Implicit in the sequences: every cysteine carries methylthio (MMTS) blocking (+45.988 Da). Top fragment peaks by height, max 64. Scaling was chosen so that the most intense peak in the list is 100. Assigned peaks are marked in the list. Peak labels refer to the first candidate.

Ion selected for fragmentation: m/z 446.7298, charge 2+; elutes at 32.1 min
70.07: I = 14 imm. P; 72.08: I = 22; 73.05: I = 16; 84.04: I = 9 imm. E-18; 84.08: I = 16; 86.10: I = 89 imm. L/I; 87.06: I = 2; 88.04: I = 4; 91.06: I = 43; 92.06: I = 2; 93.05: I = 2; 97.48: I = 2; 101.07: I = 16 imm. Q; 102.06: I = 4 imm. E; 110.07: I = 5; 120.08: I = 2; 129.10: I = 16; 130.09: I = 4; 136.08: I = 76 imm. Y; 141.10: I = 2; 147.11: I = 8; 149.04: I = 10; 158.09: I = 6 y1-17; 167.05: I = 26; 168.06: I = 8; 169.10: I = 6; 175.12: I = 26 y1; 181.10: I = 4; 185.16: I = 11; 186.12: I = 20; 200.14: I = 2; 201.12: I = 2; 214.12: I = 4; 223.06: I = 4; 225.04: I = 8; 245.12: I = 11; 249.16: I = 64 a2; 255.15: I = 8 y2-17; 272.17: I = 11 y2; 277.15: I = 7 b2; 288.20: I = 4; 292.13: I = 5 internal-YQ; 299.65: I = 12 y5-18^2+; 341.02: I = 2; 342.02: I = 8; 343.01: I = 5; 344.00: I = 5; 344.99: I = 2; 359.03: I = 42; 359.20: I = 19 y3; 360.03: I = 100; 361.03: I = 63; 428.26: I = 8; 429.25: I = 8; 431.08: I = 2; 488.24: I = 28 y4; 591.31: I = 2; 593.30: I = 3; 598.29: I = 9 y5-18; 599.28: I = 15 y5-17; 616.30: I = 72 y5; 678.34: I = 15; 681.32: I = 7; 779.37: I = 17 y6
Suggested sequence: LYQESPR
Confidence: 0.99
Theoretical neutral mass: 891.4450 Da | Explained intensity: 48% | Backbone bonds with an ion: 6 of 6 | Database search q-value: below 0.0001 | Protein match: Pheromone-regulated membrane protein 5 (PRM5, P40476) | Protein's organism: Saccharomyces cerevisiae | Stretches of unproven order: none

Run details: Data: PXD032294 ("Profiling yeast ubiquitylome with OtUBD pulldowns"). Derived from Saccharomyces cerevisiae. The study tests an affinity resin built from a high-affinity ubiquitin-binding domain (OtUBD) for enriching ubiquitylated proteins from budding yeast lysates. One experiment compares OtUBD resin with a control resin under native and denaturing lysis. A second compares OtUBD-enriched ubiquitylomes of wild-type yeast with E3 ligase deletion strains (bre1Δ, pib1Δ) by label-free quantitation. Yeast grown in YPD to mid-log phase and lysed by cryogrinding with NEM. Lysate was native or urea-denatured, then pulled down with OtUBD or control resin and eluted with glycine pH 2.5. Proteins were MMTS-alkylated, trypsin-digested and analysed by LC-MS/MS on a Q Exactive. The sample: material: whole cell lysate, affinity pulldown eluate; medium: YPD; time: mid-exponential phase. Protease for the digest: trypsin. The mass spectrometer used for acquisition was Q Exactive.